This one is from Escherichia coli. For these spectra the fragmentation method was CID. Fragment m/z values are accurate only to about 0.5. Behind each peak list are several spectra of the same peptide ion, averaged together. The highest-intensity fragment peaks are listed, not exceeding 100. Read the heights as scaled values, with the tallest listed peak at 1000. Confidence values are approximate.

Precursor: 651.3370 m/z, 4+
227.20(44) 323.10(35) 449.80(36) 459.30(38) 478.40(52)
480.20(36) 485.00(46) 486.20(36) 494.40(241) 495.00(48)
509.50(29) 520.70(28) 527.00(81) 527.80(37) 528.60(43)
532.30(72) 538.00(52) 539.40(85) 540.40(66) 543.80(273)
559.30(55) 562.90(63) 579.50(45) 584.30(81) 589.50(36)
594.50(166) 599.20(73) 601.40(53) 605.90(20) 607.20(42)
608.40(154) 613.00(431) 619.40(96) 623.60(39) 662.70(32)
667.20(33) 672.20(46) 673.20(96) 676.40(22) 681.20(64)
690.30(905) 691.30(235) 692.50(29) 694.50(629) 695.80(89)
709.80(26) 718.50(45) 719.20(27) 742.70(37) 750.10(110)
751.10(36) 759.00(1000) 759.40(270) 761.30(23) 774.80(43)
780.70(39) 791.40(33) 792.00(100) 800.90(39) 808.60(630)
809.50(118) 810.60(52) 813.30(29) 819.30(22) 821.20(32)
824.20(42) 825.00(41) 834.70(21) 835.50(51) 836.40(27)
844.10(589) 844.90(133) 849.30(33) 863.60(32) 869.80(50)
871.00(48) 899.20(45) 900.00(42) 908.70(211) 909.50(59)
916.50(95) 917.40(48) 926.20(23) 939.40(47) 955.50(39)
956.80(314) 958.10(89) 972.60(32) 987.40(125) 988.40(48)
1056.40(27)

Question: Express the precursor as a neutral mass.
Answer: Neutral mass: 2601.319 Da; formula: (m/z − 1.00728) × 4.

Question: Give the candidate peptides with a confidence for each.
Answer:
  DRFLSAPEAVEYGLVDSILTHRN - 99%

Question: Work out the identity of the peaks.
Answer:
494.40,b9 2+
532.30,b4
539.40,y14 3+
543.80,b10 2+
584.30,y10 2+
608.40,b11 2+
613.00,y11 2+
619.40,b5
673.20,b6-NH3
690.30,b6 or b12 2+
694.50,y12 2+
750.10,y13-H2O 2+
759.00,y13 2+
808.60,y14 2+
844.10,y15 2+
908.70,y16 2+
916.50,b8
917.40,b8 isotope
955.50,y8
956.80,y17 2+
987.40,b9
988.40,b9 isotope

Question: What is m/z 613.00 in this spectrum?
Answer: The peak at m/z 613.00 belongs to y11 2+, i.e. the last 11 residues (GLVDSILTHRN), charge 2+.

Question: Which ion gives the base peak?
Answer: The peak at m/z 759.00 is the ion y13 2+, which here means the last 13 residues (EYGLVDSILTHRN), charge 2+.

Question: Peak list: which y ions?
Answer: y8, y10, y11, y12, y13, y14, y15, y16 and y17.